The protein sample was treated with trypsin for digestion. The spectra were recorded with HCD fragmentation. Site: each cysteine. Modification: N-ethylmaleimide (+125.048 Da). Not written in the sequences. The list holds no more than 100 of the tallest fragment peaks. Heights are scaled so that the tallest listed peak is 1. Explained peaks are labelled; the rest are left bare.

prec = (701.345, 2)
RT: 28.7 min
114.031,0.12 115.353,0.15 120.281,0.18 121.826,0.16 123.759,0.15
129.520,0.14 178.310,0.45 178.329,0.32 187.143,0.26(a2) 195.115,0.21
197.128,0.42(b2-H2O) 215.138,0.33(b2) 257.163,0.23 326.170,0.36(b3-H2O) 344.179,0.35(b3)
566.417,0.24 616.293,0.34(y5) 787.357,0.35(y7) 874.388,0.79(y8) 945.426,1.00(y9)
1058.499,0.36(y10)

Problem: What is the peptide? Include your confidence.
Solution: LTEIASGNPDEQK (0.99)

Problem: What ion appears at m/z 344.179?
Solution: At m/z 344.179 the ion is b3, which denotes the first 3 residues (LTE), charge 1+.

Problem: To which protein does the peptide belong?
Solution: RHTO0S04e02850g1_1 (RHTO0S_04e02850g, A0A061ANS9, Rhodotorula toruloides), residues 106 to 118; it is shared, with other genes numbering 2.